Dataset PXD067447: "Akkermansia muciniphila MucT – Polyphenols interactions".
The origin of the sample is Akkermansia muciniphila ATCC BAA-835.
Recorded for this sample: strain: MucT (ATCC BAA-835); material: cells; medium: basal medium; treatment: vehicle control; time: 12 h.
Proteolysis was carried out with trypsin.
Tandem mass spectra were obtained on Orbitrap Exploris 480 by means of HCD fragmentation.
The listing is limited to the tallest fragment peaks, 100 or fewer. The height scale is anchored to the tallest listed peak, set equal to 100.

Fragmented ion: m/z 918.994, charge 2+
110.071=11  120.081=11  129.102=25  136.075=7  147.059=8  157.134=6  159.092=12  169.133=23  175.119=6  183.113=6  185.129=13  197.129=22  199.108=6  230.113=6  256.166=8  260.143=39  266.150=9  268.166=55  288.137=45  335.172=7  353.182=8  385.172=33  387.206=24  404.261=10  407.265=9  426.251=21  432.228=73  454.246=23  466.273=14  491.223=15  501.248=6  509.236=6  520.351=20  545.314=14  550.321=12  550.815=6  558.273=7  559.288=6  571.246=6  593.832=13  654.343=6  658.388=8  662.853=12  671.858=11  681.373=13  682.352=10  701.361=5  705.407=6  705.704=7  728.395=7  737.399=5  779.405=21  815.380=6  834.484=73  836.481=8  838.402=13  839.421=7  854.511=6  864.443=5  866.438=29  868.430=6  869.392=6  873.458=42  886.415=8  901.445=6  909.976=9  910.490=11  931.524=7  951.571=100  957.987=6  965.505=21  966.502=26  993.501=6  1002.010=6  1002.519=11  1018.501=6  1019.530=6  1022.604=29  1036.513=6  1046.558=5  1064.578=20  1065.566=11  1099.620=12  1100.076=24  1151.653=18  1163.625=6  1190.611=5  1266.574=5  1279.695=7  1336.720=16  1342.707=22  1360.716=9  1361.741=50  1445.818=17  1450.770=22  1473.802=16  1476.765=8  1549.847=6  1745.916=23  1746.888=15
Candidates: {"C[Propionamide]LVNGQEAPPVLLPGMK": 0.70}
Assignments: [(129.102, "y1-H2O"), (147.059, "a1"), (260.143, "a2"), (266.150, "internal APP"), (268.166, "internal LPG"), (288.137, "b2"), (335.172, "y3"), (387.206, "b3"), (407.265, "internal PPVL"), (432.228, "y4"), (501.248, "b4"), (520.351, "internal PPVLL"), (545.314, "y5"), (558.273, "b5"), (658.388, "y6"), (815.380, "b7"), (854.511, "y8"), (869.392, "b8-NH3"), (886.415, "b8"), (909.976, "parent-H2O(2+)"), (910.490, "parent-NH3(2+)"), (951.571, "y9"), (1022.604, "y10"), (1151.653, "y11"), (1279.695, "y12"), (1336.720, "y13"), (1450.770, "y14"), (1549.847, "y15")]